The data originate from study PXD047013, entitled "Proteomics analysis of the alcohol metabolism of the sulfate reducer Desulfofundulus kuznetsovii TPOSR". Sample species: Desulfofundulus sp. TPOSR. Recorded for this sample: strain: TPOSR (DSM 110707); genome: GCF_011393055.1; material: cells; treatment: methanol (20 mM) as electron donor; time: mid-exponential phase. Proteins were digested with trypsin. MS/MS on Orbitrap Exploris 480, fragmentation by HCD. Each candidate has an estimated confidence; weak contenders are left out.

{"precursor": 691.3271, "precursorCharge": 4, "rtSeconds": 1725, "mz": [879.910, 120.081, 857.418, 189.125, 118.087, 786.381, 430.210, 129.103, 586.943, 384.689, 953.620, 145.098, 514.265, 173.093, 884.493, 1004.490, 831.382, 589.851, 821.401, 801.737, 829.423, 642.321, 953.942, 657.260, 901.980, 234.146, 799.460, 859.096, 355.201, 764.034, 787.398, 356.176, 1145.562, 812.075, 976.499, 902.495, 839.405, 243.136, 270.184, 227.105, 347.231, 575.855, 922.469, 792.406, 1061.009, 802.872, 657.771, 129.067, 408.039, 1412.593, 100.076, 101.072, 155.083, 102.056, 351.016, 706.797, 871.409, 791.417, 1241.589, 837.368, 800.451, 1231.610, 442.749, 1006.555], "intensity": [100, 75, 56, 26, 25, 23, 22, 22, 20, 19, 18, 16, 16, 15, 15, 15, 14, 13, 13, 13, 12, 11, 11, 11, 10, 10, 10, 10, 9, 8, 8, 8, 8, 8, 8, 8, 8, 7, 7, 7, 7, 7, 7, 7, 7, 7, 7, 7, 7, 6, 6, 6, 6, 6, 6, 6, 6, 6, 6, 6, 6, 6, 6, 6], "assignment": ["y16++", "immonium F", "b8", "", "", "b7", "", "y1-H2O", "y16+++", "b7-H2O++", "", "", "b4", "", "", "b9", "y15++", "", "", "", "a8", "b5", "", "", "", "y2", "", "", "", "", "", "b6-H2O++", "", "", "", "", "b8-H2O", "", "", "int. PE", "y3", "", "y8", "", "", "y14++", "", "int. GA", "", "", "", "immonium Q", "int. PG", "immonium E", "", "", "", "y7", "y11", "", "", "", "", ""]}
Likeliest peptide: REEVQSGAFPGPEHGFDMSEEVLSK - 99%
PTMs: none; Calculated monoisotopic mass: 2761.2654 Da; Error: +5.0 ppm; Intensity explained: 55%; Cleavages seen: 12 of 24; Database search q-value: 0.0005